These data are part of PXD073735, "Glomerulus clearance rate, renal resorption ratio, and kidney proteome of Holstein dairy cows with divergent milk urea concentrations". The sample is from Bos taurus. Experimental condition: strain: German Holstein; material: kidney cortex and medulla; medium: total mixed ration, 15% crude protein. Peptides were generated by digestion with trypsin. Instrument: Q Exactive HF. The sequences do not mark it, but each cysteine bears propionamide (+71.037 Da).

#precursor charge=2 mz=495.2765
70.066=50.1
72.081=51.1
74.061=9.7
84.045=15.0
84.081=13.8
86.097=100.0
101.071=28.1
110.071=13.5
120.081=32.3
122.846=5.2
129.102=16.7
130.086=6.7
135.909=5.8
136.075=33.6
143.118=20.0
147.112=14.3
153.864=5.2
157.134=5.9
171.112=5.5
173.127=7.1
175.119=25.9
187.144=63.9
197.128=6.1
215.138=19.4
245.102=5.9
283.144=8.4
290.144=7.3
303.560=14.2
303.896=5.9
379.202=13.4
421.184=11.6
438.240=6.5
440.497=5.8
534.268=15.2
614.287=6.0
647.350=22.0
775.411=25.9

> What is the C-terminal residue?
R = arginine.

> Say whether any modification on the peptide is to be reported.
Negative.

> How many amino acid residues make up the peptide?
Its length is 8 residues.

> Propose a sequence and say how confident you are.
TLQLLMDR
Assignment confidence: very high

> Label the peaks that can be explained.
{"175.12": "y1", "290.14": "y2", "421.18": "y3", "534.27": "y4", "647.35": "y5", "775.41": "y6", "215.14": "b2", "379.20": "y6-H2O++", "197.13": "b2-H2O", "74.06": "a1", "187.14": "a2", "84.05": "imm(Q-NH3)", "86.10": "imm(L/I)", "101.07": "imm(Q)"}

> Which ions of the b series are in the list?
b2.